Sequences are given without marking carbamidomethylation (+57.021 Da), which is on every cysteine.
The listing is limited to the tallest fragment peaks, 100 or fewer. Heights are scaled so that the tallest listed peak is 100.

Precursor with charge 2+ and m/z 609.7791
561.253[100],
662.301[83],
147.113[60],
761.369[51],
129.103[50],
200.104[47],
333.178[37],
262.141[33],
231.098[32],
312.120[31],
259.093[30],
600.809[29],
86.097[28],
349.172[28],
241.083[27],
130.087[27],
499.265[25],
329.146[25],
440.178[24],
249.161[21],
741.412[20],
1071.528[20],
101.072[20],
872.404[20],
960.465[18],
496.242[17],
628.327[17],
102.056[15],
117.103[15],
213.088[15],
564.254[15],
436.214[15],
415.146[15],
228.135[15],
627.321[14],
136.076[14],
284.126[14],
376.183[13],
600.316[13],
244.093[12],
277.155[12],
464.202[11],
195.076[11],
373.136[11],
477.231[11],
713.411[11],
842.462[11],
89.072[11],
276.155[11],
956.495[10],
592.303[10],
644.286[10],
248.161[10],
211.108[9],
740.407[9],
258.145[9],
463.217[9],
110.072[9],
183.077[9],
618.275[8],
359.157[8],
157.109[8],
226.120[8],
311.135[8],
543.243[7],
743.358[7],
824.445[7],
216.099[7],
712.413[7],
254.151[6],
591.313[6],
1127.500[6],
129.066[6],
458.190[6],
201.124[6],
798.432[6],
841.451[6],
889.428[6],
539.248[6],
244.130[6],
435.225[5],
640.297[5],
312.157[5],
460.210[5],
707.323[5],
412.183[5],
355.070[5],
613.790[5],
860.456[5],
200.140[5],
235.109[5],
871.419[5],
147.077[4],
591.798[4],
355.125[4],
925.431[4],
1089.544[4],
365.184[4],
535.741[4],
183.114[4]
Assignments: y_5 at 561.253 | y_6 at 662.301 | y_1 at 147.113 | y_7 at 761.369 | y_1-H2O at 129.103 | int(AQ) at 200.104 | y_2 at 262.141 | a_2 at 231.098 | b_3-H2O at 312.120 | b_2 at 259.093 | y_3 at 349.172 | b_2-H2O at 241.083 | y_1-NH3 at 130.087 | int(EAQ) at 329.146 | b_4-H2O at 440.178 | imm(Q) at 101.072 | y_8-NH3 at 872.404 | y_9 at 960.465 | a_1 at 102.056 | int(PD) at 213.088 | y_8-H2O++ at 436.214 | int(PDSD) at 415.146 | int(QV) at 228.135 | y_4 at 464.202 | y_6-H2O at 644.286 | int(EAQ-H2O) at 311.135 | y_5-H2O at 543.243 | y_7-H2O at 743.358 | b_4 at 458.190 | int(VT) at 201.124 | y_8 at 889.428 | b_5-H2O at 539.248 | y_2-H2O at 244.130 | b_6-H2O at 640.297 | int(QV-CO) at 200.140 | y_8-H2O at 871.419 | int(VT-H2O) at 183.114
Top hit: EEAQVTPDSDK
Certainty: very high, 99%
Chemical formula: C49H79N13O23 | Monoisotopic mass: 1217.5412 Da | Bond coverage: 9 of 10 | Neutral mass: 1217.544 Da | Stretches of unproven order: none
Another precursor seems to contribute: RQVDQLTNDK/2 at m/z 608.82, with y_3 at 376.183 | y_4 at 477.231 | b_4 at 499.265 | b_5 at 627.321 | b_6 at 740.407 | b_7 at 841.451

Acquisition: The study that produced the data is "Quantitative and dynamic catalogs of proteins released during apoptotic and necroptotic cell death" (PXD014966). Taxon: Homo sapiens. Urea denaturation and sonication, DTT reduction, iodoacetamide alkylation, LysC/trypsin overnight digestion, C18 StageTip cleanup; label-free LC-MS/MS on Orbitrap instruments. Recorded for this sample: time: 1 h; method: label-free. The proteins underwent trypsin digestion. Acquired with HCD fragmentation.